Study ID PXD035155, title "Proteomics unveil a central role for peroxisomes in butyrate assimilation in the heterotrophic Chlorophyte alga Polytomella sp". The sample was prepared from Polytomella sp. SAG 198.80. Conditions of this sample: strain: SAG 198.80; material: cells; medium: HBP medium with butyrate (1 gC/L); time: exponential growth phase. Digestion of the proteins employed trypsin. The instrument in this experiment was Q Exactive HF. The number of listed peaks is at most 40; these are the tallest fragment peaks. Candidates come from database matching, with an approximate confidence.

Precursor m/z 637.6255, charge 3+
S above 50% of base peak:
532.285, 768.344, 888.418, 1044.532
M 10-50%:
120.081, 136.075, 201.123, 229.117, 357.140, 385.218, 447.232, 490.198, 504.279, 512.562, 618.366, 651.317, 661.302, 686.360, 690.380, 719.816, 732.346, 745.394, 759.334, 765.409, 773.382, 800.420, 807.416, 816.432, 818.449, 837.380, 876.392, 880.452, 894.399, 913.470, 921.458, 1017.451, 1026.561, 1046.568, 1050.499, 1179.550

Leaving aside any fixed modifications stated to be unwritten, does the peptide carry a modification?
None.

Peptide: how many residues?
16 residues in total.

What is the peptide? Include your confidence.
RLDFPGSDEENGFWNK (secure)

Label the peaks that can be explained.
532.29 is b4; 888.42 is b8; 1017.45 is b9; 894.40 is y7; 686.36 is b6; 385.22 is b3; 773.38 is b7; 651.32 is y5; 745.39 is a7; 357.14 is internal PGSD; 447.23 is y3; 876.39 is y7-H2O; 120.08 is immonium F

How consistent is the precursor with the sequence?
-2.5 ppm, based on a calculated m/z of 637.6271.